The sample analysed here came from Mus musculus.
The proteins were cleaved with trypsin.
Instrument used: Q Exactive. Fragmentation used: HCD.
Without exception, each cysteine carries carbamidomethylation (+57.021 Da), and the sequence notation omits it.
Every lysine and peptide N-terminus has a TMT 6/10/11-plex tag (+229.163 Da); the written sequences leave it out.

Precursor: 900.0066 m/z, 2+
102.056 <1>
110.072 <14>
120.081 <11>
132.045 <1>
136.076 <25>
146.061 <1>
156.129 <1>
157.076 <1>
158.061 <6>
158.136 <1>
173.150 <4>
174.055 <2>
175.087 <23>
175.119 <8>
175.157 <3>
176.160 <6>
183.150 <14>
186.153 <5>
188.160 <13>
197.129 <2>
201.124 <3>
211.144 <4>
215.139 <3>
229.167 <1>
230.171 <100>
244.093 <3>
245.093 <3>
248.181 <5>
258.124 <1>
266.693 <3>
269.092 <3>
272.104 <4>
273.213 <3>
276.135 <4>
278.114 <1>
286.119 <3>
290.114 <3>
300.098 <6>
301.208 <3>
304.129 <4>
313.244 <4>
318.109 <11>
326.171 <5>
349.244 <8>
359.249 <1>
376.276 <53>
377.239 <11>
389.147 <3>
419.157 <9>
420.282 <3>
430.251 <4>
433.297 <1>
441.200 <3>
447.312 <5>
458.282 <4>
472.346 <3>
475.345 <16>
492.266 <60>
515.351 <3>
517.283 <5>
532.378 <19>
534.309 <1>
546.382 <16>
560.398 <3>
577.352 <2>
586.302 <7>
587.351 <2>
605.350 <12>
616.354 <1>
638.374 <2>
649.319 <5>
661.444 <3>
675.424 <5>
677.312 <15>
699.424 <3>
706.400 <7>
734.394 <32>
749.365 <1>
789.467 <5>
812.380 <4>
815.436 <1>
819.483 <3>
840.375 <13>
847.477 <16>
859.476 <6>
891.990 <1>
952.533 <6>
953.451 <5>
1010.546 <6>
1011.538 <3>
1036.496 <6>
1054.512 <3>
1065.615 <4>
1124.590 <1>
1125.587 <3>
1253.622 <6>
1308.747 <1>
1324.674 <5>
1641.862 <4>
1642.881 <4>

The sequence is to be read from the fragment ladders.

The precursor at m/z 900.0066 with charge 2+ has a neutral mass of 1797.999 Da.

y-ion ladder, read starting at the C-terminus, from H2O plus a proton (19.018):
y1 376.276: +357.258 = K(+229.16)
y2 475.345: +99.069 = V
y3 546.382: +71.037 = A
y4 675.424: +129.042 = E
y5 789.467: +114.043 = N
y6 952.533: +163.066 = Y
y7 1065.615: +113.082 = L/I
Step from the final y ion to the whole peptide (MH+): 733.39 = residues not identified by this step

Series: b; read from: N-terminus; start: a proton (1.007):
b1 377.239: +376.232 = F with the terminal +229.16
b2 492.266: +115.027 = D
b3 605.350: +113.084 = L/I
b4 734.394: +129.044 = E
b5 847.477: +113.083 = L/I
b6 1010.546: +163.069 = Y
b7 1124.590: +114.044 = N
b8 1253.622: +129.032 = E
b9 1324.674: +71.052 = A
Remaining mass between the last b ion and MH+ - H2O: 456.32 = a gap, perhaps K(+229.16) + V

Calculated mass 1797.992 Da; matched peptide FDLELYNEAVK. These steps cannot tell L from I.

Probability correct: 0.99
Fragment assignments:
imm E	102.056
imm F	120.081
imm Y	136.076
cleaved tag	230.171
a1	349.244
y1-NH3	359.249
y1	376.276
b1	377.239
y2	475.345
b2	492.266
y3	546.382
a3	577.352
b3	605.350
y4	675.424
a4	706.400
b4	734.394
y5	789.467
a5	819.483
b5	847.477
y6	952.533
b6	1010.546
y7	1065.615
b7	1124.590
b8	1253.622
b9	1324.674